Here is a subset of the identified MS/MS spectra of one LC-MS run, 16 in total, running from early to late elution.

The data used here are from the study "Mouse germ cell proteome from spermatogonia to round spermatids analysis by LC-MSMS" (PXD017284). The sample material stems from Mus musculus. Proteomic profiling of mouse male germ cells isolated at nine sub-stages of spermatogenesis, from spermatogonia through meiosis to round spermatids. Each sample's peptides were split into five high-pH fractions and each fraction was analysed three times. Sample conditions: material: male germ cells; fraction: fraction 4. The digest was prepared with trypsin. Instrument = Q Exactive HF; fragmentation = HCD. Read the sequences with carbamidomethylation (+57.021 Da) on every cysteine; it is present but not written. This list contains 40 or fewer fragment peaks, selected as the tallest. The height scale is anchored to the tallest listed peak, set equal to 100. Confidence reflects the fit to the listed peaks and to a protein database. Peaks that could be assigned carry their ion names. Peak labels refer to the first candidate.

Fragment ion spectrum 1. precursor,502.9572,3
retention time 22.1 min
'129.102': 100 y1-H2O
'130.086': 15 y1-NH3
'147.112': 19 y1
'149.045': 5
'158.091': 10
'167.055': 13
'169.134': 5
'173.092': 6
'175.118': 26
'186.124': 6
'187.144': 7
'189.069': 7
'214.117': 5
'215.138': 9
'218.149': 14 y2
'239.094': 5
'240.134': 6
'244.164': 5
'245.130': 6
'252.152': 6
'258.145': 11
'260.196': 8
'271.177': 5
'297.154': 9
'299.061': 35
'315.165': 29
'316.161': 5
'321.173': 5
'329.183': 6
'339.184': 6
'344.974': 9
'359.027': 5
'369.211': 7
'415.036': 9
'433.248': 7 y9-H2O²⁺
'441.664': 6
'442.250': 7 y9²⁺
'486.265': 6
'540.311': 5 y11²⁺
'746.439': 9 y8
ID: VKAEPVHTAASVVAK, probable
Precursor error: -4.5 ppm
Source protein: Mitogen-activated protein kinase 7 (Mapk7, Q9WVS8)
Position in protein: 21-35
Residues the ladder does not order: V1-E4, P5-V6, T8-V13

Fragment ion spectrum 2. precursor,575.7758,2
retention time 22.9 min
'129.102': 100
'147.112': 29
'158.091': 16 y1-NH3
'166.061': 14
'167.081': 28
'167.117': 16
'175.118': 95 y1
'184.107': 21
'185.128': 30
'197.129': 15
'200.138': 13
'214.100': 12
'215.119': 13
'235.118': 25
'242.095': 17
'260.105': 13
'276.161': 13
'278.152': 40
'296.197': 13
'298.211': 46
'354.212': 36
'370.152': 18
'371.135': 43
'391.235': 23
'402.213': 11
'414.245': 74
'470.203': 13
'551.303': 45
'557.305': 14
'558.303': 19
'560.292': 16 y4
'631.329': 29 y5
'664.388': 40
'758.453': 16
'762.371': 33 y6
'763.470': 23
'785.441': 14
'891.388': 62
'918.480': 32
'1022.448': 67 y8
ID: KMEMAFHTR, secure
Precursor error: -4.6 ppm
Source protein: Neurolysin, mitochondrial (Nln, Q91YP2)
Position in protein: 263-271
Residues the ladder does not order: M2-E3, F6-T8

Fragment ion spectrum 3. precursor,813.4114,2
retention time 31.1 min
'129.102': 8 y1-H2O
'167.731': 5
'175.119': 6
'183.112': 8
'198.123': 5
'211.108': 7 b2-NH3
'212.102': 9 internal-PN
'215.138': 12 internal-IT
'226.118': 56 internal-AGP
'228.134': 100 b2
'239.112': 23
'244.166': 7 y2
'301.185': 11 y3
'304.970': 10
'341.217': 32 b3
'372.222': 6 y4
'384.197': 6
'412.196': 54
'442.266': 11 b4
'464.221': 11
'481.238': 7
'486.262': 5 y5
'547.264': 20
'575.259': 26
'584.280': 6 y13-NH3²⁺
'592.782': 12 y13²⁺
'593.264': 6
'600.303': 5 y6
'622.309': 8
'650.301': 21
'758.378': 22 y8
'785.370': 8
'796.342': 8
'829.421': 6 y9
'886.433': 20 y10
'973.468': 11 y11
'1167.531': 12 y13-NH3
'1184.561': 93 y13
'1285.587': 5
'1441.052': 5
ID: LNITPNSGATGNNAGPK, secure
Precursor error: -5.3 ppm
Source protein: Protein NDRG1 (Ndrg1, Q62433)
Position in protein: 372-388
Residues the ladder does not order: L1-N2, P5-N6, T10-G11, P16-K17

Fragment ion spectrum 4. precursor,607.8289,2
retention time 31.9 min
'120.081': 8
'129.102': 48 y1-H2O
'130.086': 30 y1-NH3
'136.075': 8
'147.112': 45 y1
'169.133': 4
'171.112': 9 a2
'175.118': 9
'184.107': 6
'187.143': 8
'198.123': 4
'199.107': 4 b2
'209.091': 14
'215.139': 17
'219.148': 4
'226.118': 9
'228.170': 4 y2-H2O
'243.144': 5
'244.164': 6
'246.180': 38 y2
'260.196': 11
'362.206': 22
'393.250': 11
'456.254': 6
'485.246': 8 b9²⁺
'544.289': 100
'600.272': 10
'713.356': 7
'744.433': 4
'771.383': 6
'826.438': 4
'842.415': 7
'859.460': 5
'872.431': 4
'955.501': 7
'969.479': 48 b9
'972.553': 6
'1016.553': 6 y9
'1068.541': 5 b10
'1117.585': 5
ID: PTMSRPALDVK, probable
Precursor error: -4.6 ppm
Source protein: Cbp/p300-interacting transactivator 1 (Cited1, P97769)
Position in protein: 2-12
Residues the ladder does not order: P1-T2, M3-D9

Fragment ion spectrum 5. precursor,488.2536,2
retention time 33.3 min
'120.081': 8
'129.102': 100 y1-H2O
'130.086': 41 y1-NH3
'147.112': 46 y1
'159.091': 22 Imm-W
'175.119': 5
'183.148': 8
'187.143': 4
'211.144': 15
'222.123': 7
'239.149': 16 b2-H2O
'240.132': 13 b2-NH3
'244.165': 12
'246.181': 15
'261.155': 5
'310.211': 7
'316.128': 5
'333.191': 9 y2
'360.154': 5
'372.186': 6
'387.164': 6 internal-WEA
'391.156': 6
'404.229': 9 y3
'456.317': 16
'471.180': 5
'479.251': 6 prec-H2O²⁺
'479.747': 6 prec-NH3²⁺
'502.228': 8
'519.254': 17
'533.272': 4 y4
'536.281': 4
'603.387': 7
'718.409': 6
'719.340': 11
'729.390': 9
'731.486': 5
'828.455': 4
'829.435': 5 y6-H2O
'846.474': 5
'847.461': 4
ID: QKWEAWK, secure
Precursor error: -4.9 ppm
Source protein: Acyl-CoA-binding domain-containing protein 6 (Acbd6, Q9D061)
Position in protein: 94-100
Residues the ladder does not order: Q1-W3
Likely co-fragmented peptide: KQDFPLVK [z=2] - y2 246.181, b3 372.186, y4 456.317, b4 519.254, y5 603.387, y6 718.409, b6 729.390, b7 828.455, y7 846.474

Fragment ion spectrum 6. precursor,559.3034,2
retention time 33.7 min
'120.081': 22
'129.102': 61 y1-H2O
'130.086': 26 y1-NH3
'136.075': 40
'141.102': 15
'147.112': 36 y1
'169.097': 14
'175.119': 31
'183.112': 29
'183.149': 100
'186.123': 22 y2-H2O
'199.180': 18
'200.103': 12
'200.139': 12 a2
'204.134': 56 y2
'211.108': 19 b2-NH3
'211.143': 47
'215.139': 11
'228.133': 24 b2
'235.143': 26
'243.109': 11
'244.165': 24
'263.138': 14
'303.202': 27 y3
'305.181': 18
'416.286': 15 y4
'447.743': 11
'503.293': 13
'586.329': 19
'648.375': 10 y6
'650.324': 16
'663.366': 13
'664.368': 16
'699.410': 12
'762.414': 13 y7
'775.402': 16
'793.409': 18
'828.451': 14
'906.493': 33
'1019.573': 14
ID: LNQNTMLVGK, secure
Precursor error: -3.5 ppm
Source protein: Alpha/beta-tubulin-N-acetyltransferase 9 (Nat9, Q3UG98)
Position in protein: 3-12
Residues the ladder does not order: L1-N2, T5-M6

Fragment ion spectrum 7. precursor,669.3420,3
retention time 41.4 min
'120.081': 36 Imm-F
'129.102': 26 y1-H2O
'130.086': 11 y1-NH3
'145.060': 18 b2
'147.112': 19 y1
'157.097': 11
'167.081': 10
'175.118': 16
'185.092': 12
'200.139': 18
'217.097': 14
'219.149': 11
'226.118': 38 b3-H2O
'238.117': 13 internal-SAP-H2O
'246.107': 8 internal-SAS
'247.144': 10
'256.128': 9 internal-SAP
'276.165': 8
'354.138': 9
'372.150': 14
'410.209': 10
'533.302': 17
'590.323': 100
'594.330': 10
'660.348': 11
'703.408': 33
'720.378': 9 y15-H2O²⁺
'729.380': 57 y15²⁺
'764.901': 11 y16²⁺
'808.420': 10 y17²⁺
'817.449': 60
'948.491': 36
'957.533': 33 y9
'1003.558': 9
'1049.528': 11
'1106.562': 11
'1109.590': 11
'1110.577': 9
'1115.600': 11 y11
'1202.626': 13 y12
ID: GSVFSAPSASGTPNKETAGLK, probable
Precursor error: -3.7 ppm
Source protein: Caldesmon 1 (Cald1, E9QA15)
Position in protein: 694-714
Residues the ladder does not order: G1-S2, V3-F4, P7-A9, G11-T12, P13-L20
Likely co-fragmented peptide: SGSGTMNLGGSLTR [z=2] - y1 175.118, y2 276.165, y5 533.302, y6 590.323, y7 703.408, y8 817.449, y9 948.491, y11 1106.562

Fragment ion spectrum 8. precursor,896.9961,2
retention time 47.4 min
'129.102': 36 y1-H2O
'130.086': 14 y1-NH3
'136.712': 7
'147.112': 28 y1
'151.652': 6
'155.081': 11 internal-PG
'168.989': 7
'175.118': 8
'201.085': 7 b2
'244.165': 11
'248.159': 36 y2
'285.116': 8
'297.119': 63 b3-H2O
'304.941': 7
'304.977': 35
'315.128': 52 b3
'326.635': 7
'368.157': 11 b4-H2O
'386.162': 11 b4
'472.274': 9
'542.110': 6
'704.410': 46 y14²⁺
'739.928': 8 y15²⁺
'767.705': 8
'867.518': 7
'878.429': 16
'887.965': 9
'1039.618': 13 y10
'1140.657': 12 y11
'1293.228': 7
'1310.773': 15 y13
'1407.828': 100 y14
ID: EANAPGLTSGPRPLALTK, probable
Precursor error: -3.7 ppm
Source protein: Formylglycine-generating enzyme (Sumf1, Q8R0F3)
Position in protein: 71-88
Residues the ladder does not order: E1-A2, G6-L7, S9-L16

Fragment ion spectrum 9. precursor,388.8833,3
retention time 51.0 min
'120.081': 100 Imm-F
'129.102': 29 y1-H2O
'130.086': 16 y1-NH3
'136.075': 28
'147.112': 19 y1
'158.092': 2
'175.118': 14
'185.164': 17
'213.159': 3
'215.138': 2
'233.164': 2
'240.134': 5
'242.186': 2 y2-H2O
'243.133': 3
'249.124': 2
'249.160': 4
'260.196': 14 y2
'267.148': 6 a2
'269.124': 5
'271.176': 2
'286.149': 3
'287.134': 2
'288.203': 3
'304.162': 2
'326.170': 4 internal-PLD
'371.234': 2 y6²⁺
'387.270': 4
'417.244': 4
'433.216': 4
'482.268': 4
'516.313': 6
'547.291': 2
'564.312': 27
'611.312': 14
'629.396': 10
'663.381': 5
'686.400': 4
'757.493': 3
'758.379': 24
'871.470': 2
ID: FFERPLDLK, probable
Precursor error: -5.0 ppm
Source protein: TBC1 domain family member 8B (Tbc1d8b, A3KGB4)
Position in protein: 1089-1097
Residues the ladder does not order: F1-E3, R4-D7

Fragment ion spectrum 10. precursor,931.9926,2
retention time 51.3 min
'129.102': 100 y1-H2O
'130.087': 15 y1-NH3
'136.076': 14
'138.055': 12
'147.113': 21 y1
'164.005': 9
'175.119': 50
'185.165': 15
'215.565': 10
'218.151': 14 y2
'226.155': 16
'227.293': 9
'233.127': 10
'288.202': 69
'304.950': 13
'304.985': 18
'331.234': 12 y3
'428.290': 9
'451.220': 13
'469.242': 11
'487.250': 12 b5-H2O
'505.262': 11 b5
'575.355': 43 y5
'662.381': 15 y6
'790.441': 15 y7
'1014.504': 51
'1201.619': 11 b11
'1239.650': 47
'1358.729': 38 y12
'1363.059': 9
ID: KTTSSPTQELQSPFLAK, probable
Precursor error: -4.2 ppm
Residues the ladder does not order: K1-S5, P6-L10, P13-F14

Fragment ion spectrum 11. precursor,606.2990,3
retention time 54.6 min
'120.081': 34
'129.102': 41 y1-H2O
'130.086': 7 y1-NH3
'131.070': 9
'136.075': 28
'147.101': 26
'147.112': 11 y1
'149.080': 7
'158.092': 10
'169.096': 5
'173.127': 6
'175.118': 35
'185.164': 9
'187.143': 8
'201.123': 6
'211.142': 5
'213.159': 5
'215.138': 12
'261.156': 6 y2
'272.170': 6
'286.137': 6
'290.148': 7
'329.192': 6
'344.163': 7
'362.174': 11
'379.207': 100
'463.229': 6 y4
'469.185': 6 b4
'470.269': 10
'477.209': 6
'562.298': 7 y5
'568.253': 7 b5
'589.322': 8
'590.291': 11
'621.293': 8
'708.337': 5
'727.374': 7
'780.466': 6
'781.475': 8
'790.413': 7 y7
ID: HSPM[Oxidation]VASSTLDIVMANK, probable
Precursor error: -5.9 ppm
Source protein: Ribonucleoside-diphosphate reductase large subunit (Rrm1, P07742)
Position in protein: 112-128
Residues the ladder does not order: H1-M4, A6-L10, D11-I12, M14-A15

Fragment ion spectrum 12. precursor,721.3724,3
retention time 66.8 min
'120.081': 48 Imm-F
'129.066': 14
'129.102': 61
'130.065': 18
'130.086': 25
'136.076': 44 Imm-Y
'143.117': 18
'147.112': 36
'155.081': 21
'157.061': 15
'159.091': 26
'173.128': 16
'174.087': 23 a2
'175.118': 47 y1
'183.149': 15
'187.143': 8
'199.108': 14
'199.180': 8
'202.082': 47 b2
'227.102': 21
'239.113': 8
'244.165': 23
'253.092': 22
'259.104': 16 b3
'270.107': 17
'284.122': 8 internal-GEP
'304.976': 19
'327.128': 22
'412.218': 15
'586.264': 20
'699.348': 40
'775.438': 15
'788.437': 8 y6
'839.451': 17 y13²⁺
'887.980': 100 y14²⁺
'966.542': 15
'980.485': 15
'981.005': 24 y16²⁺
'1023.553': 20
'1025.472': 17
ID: NSGEPENTYILRPIFQQR, probable
Precursor error: +1.7 ppm
Source protein: Dynein light chain Tctex-type protein 2B (Dynlt2b, Q9CQ66)
Position in protein: 23-40
Residues the ladder does not order: N1-S2, E6-R12, P13-Q17

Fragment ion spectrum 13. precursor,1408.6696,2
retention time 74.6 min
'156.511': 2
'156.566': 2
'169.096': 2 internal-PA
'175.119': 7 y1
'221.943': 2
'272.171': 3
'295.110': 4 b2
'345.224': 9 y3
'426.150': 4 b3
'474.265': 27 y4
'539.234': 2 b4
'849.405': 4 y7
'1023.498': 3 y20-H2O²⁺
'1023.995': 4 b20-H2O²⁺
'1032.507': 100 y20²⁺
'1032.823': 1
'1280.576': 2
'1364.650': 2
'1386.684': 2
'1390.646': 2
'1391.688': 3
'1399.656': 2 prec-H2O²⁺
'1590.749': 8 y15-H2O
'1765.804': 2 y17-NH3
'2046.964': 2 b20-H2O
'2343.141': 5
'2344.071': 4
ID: YMMIVDPAISSAGPAGSYRPYDEGLR, probable
Precursor error: -2.2 ppm
Source protein: Lysosomal alpha-glucosidase (Gaa, P70699)
Position in protein: 438-463
Residues the ladder does not order: Y1-M2, V5-D6, P7-R19, P20-D22, G24-L25

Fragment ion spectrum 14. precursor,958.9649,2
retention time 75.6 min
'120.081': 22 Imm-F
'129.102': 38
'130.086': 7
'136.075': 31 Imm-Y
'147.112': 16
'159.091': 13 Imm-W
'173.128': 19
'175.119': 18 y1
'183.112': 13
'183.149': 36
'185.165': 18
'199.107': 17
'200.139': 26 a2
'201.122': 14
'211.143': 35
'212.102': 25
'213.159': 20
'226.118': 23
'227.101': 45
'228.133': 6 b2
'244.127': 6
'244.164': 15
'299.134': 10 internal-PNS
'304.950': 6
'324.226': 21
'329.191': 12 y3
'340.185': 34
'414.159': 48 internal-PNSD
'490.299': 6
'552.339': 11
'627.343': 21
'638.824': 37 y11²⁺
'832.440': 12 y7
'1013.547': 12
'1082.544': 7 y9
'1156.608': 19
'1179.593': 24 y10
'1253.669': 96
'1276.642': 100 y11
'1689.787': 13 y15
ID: QVPNSDPPSYGFLWGPR, probable
Precursor error: -3.4 ppm
Residues the ladder does not order: Q1-V2, P3-D6, S9-Y10, G11-W14, G15-P16

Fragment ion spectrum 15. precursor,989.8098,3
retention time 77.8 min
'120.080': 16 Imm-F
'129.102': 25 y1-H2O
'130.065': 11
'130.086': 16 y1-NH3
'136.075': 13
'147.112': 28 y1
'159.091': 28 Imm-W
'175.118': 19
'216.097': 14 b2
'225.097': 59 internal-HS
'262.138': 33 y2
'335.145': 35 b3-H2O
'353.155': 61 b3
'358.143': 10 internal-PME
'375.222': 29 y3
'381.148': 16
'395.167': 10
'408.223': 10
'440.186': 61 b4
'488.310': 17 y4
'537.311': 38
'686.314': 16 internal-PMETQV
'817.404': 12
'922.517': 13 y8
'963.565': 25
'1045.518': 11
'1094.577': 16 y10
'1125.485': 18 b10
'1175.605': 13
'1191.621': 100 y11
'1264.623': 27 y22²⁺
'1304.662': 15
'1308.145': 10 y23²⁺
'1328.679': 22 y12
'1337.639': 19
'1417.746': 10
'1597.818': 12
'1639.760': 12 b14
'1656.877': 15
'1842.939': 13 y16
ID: SQHSPMETQVWSQLHPGDSFSLLLDK, secure
Precursor error: -5.3 ppm
Source protein: Aprataxin and PNK-like factor (Aplf, Q9D842)
Position in protein: 70-95
Residues the ladder does not order: S1-Q2, P5-V10, W11-L14, G17-D18, S19-L22

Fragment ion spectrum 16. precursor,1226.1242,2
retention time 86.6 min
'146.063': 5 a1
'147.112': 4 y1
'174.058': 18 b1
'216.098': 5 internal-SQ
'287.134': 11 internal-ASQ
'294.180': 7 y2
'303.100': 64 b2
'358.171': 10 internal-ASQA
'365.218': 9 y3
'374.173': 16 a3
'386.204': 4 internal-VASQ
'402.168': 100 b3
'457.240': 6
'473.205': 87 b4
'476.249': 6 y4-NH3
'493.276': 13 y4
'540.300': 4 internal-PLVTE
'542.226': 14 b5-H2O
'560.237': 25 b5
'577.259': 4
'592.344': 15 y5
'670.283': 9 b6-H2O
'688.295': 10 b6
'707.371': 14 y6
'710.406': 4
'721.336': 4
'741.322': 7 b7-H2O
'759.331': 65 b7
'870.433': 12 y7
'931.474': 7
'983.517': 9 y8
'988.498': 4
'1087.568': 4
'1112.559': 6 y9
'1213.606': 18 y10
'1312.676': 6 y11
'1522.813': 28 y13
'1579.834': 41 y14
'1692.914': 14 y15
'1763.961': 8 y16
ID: [Acetyl]-MEVASQALGPLVTELYDVQAFK, secure
Precursor error: -2.6 ppm
Source protein: Uridine 5'-monophosphate synthase (Umps, P13439)
Position in protein: 1-22
Residues the ladder does not order: P10-L11